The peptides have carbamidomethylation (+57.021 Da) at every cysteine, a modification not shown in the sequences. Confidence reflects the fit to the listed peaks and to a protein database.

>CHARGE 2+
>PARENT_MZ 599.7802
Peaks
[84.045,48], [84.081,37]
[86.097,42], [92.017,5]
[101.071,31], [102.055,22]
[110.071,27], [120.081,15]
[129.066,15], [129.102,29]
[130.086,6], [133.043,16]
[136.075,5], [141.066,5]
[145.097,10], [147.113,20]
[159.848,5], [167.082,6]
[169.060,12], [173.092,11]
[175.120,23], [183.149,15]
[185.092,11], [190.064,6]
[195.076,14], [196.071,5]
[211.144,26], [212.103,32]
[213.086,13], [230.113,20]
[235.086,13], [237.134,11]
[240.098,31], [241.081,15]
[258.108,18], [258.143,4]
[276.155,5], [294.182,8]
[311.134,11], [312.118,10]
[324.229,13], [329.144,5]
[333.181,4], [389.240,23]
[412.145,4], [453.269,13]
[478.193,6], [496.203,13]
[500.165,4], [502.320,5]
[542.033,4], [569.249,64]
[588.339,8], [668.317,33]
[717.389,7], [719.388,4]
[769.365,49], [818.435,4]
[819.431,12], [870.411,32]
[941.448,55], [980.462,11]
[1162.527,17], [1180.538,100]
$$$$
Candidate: QEATTVSCFR
Confidence: 0.99
PTMs: only the fixed ones
Formula: C49H79N15O18S
Calculated monoisotopic mass: 1197.5448 Da
Cleavages seen: 6 of 9
Species: Homo sapiens
Measured neutral mass: 1197.546 Da
Annotation: [(84.05, "immonium E-H2O"), (101.07, "a1"), (102.06, "immonium E"), (120.08, "immonium F"), (133.04, "immonium C(cam)"), (175.12, "y1"), (230.11, "a2"), (240.10, "b2-H2O"), (241.08, "b2-NH3"), (258.11, "b2"), (311.13, "b3-H2O"), (312.12, "b3-NH3"), (329.14, "b3"), (569.25, "y4"), (668.32, "y5"), (769.37, "y6"), (870.41, "y7"), (941.45, "y8")]

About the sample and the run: Biological source: Homo sapiens. Conditions of this sample: material: cerebrospinal fluid. Peptides were produced with trypsin as the protease. For these measurements the instrument was Q Exactive. Fragments with a clear isotope pattern were recalculated as singly charged ions.